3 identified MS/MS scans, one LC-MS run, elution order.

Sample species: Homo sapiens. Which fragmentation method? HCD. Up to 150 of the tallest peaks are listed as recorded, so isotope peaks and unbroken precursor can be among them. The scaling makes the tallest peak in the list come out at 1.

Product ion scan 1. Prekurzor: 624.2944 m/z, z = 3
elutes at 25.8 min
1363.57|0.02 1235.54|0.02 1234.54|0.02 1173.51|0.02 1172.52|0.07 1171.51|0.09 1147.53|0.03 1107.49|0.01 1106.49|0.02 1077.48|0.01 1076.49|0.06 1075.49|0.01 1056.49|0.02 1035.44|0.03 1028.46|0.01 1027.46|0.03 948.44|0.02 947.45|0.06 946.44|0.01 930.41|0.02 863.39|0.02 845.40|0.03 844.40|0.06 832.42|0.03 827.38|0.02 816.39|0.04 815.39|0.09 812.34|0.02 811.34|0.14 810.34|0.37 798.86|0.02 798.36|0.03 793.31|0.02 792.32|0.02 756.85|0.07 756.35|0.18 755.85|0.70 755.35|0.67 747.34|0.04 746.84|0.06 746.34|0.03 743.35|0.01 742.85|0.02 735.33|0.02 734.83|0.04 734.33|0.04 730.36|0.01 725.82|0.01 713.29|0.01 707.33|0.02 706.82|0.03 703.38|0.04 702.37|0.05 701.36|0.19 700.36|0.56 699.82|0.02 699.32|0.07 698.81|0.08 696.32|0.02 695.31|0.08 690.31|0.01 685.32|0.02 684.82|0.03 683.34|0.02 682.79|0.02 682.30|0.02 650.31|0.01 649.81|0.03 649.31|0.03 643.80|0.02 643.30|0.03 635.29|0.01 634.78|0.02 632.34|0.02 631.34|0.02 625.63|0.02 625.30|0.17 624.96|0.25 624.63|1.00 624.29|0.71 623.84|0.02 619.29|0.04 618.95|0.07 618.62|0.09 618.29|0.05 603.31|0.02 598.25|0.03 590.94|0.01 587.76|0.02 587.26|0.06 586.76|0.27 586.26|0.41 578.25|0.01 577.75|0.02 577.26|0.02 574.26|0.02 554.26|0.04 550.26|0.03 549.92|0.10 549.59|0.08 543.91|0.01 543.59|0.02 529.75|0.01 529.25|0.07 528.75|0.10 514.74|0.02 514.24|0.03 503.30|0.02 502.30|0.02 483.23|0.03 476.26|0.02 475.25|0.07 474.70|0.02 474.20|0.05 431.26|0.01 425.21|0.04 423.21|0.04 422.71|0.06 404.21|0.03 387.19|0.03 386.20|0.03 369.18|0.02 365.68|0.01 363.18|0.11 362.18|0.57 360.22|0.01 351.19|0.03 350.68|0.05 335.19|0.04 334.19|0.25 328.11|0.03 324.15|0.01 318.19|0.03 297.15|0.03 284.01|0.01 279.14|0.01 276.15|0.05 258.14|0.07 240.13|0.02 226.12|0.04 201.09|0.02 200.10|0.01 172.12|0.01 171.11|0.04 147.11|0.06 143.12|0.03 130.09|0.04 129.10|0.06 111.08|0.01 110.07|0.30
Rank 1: [Gln->pyro-Glu]-QLHPDRNPDDPQAQEK
Probability correct: 99%
Fragment matches:
| m/z | ion |
|---|---|
| 110.07 | Imm-H |
| 111.08 | Imm-H M+1 |
| 129.10 | y1-H2O |
| 130.09 | y1-NH3 |
| 147.11 | y1 |
| 200.10 | internal QA |
| 226.12 | internal PQ |
| 258.14 | y2-H2O |
| 276.15 | y2 |
| 297.15 | internal PQA |
| 328.11 | internal PDD |
| 334.19 | a3 |
| 335.19 | a3 M+1 |
| 350.68 | y6++ |
| 351.19 | y6++ M+1 |
| 362.18 | b3 |
| 363.18 | b3 M+1 |
| 365.68 | b6++ |
| 386.20 | y3-H2O |
| 387.19 | y3-NH3 |
| 404.21 | y3 |
| 422.71 | b7++ |
| 423.21 | b7++ M+1 |
| 425.21 | internal PQAQ |
| 475.25 | y4 |
| 476.26 | y4 M+1 |
| 483.23 | internal PDRN |
| 514.24 | y9++ |
| 514.74 | y9++ M+1 |
| 528.75 | b9++ |
| 529.25 | b9++ M+1 |
| 529.75 | b9++ M+2 |
| 549.59 | y14+++ |
| 549.92 | y14+++ M+1 |
| 550.26 | y14+++ M+2 |
| 554.26 | internal PQAQE |
| 574.26 | b5 |
| 577.26 | b10-H2O++ |
| 577.75 | b10-NH3++ |
| 578.25 | b10-NH3++ M+1 |
| 586.26 | b10++ |
| 586.76 | b10++ M+1 |
| 587.26 | b10++ M+2 |
| 587.76 | b10++ M+3 |
| 603.31 | y5 |
| 618.29 | prec-H2O+++ |
| 618.62 | prec-NH3+++ |
| 618.95 | prec-NH3+++ M+1 |
| 619.29 | prec-NH3+++ M+2 |
| 624.29 | prec+++ |
| 624.63 | prec+++ M+1 |
| 624.96 | prec+++ M+2 |
| 625.30 | prec+++ M+3 |
| 634.78 | b11++ |
| 635.29 | b11++ M+1 |
| 649.31 | y11++ |
| 649.81 | y11++ M+1 |
| 650.31 | y11++ M+2 |
| 695.31 | internal PDRNPD |
| 696.32 | internal PDRNPD M+1 |
| 698.81 | b12++ |
| 699.32 | b12++ M+1 |
| 699.82 | b12++ M+2 |
| 700.36 | y6 |
| 701.36 | y6 M+1 |
| 702.37 | y6 M+2 |
| 703.38 | y6 M+3 |
| 706.82 | y12++ |
| 707.33 | y12++ M+1 |
| 725.82 | b13-NH3++ |
| 730.36 | b6 |
| 734.33 | b13++ |
| 734.83 | b13++ M+1 |
| 735.33 | b13++ M+2 |
| 746.34 | y13-H2O++ |
| 746.84 | y13-NH3++ |
| 747.34 | y13-NH3++ M+1 |
| 755.35 | y13++ |
| 755.85 | y13++ M+1 |
| 756.35 | y13++ M+2 |
| 756.85 | y13++ M+3 |
| 798.36 | b14++ |
| 798.86 | b14++ M+1 |
| 815.39 | y7 |
| 816.39 | y7 M+1 |
| 827.38 | b7-NH3 |
| 844.40 | b7 |
| 930.41 | y8 |
| 1027.46 | y9 |
| 1028.46 | y9 M+1 |
| 1056.49 | b9 |
| 1171.51 | b10 |
| 1172.52 | b10 M+1 |
| 1173.51 | b10 M+2 |

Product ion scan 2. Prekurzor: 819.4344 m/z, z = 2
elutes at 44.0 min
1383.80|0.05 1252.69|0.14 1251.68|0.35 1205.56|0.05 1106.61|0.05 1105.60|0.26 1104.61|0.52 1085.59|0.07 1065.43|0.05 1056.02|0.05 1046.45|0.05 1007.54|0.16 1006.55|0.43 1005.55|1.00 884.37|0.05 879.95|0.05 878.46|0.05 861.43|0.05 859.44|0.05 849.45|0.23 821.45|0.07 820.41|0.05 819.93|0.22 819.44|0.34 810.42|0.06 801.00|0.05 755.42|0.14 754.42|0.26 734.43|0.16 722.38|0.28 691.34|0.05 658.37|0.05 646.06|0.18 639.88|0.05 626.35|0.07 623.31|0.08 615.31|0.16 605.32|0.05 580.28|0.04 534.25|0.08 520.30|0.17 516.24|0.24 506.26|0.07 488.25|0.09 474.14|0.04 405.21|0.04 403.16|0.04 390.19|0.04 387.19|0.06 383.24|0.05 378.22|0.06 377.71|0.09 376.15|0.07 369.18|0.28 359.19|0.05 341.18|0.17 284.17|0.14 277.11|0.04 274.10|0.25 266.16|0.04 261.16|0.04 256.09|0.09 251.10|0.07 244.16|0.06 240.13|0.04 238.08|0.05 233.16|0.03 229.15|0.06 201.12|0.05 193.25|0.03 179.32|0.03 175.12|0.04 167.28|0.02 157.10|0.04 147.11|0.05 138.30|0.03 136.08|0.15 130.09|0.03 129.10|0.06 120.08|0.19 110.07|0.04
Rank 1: EGSLFVGVDTIHVHK
Probability correct: 99%
Fragment matches:
| m/z | ion |
|---|---|
| 110.07 | Imm-H |
| 120.08 | Imm-F |
| 129.10 | y1-H2O |
| 130.09 | y1-NH3 |
| 147.11 | y1 |
| 157.10 | internal VG |
| 201.12 | internal SL |
| 233.16 | internal LF-CO |
| 256.09 | b3-H2O |
| 261.16 | internal LF |
| 266.16 | y2-H2O |
| 274.10 | b3 |
| 284.17 | y2 |
| 359.19 | a4 |
| 369.18 | b4-H2O |
| 383.24 | y3 |
| 387.19 | b4 |
| 506.26 | a5 |
| 516.24 | b5-H2O |
| 520.30 | y4 |
| 534.25 | b5 |
| 615.31 | b6-H2O |
| 626.35 | y11++ |
| 734.43 | y6 |
| 810.42 | prec-H2O++ |
| 849.45 | y7 |
| 1005.55 | y9 |
| 1006.55 | y9 M+1 |
| 1104.61 | y10 |
| 1251.68 | y11 |
| 1252.69 | y11 M+1 |

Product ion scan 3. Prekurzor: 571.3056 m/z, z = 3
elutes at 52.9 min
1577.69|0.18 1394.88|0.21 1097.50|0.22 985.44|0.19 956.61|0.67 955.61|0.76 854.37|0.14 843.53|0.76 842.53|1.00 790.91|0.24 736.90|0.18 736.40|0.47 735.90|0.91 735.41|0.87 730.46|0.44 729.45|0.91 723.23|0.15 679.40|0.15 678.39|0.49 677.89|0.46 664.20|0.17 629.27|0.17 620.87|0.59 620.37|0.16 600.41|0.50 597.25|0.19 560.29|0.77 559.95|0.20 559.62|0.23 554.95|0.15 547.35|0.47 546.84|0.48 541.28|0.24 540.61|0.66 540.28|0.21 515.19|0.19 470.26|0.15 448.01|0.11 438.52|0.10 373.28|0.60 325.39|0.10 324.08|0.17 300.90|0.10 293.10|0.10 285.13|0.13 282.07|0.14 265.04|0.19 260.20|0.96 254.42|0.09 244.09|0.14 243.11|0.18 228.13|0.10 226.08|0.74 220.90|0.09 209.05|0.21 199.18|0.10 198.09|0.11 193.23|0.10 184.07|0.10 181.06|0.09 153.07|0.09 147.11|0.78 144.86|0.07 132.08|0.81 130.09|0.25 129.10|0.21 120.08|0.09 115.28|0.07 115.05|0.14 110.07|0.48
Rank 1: NQDDFHLLENIILK
Probability correct: 99%
Fragment matches:
| m/z | ion |
|---|---|
| 110.07 | Imm-H |
| 120.08 | Imm-F |
| 129.10 | y1-H2O |
| 130.09 | y1-NH3 |
| 147.11 | y1 |
| 226.08 | b2-NH3 |
| 228.13 | internal NI |
| 243.11 | b2 |
| 244.09 | internal QD |
| 260.20 | y2 |
| 285.13 | internal FH |
| 373.28 | y3 |
| 470.26 | internal LLEN |
| 515.19 | internal DDFH |
| 546.84 | y9++ |
| 600.41 | y5 |
| 620.37 | y10++ |
| 677.89 | y11++ |
| 678.39 | y11++ M+1 |
| 729.45 | y6 |
| 730.46 | y6 M+1 |
| 735.41 | y12++ |
| 790.91 | y13-NH3++ |
| 842.53 | y7 |
| 955.61 | y8 |
| 956.61 | y8 M+1 |